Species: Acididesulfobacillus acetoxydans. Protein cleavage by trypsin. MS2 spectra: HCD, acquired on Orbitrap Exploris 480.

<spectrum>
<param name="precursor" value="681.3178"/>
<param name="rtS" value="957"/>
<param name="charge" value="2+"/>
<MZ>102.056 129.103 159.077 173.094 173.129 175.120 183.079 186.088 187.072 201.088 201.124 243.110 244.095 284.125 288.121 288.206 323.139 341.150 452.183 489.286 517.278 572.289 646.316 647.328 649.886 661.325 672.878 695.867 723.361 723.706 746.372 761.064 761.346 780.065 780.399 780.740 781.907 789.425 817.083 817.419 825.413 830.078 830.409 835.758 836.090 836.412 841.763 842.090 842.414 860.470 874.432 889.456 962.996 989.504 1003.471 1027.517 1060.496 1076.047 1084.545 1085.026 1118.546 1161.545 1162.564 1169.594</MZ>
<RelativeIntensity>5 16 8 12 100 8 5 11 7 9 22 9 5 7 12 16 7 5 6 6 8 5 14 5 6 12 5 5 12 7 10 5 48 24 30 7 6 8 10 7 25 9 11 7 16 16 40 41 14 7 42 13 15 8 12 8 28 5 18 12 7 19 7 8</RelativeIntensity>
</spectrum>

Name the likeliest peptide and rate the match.
EATGELDENDLR [99%]

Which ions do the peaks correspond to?
ion	m/z
a_1	102.056
a_2	173.094
y_1	175.120
b_2-H2O	183.079
b_2	201.088
b_3-H2O	284.125
int(TGE)	288.121
y_2	288.206
b_4-H2O	341.150
y_4	517.278
y_5	646.316
y_6	761.346
y_7	874.432
y_8	1003.471
y_9	1060.496
y_10	1161.545

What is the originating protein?
Protein tex (DEACI_0626, A0A8S0WX42), residues 65 to 76.

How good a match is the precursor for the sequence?
Calculated m/z: 681.3126; error: +7.6 ppm.

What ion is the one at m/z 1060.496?
You are looking at y_9 at m/z 1060.496, which corresponds to the last 9 residues (GELDENDLR), charge 1+.

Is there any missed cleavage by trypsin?
There are none.